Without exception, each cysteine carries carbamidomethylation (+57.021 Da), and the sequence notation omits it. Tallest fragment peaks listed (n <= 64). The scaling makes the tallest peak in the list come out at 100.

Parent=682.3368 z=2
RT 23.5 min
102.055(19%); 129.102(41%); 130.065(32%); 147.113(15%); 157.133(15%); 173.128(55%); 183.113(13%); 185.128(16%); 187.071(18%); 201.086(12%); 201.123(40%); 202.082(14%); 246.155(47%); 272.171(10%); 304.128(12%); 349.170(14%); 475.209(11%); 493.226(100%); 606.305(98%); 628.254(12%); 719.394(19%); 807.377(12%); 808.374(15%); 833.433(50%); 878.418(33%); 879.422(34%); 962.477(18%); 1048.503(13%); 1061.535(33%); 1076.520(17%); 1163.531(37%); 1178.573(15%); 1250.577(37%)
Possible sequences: {"LSSNENILGSSDK": "99%"}
Monoisotopic mass: 1362.6627 Da
Mass error: -2.7 ppm
Cleavages seen: 10 of 12
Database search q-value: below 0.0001
Protein's organism: Caulobacter vibrioides
Observed mass: 1362.659 Da
Stretches of unproven order: G9-S10, S11-D12
Fragment annotation:
* 102.055 = imm. E
* 129.102 = y1-H2O
* 147.113 = y1
* 173.128 = a2
* 183.113 = b2-H2O
* 201.123 = b2
* 202.082 = internal SN
* 349.170 = y3
* 475.209 = y5-H2O
* 493.226 = y5
* 606.305 = y6
* 628.254 = b6-NH3
* 719.394 = y7
* 833.433 = y8
* 962.477 = y9
* 1076.520 = y10
* 1163.531 = y11
* 1250.577 = y12

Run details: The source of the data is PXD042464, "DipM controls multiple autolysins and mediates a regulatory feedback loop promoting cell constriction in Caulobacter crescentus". Sample: Caulobacter vibrioides. Recorded for this sample: strain: NA1000 derivative; material: cells; extract: anti-FLAG co-immunoprecipitation after formaldehyde crosslinking. Proteolysis was carried out with trypsin. Measured on Q Exactive Plus (HCD).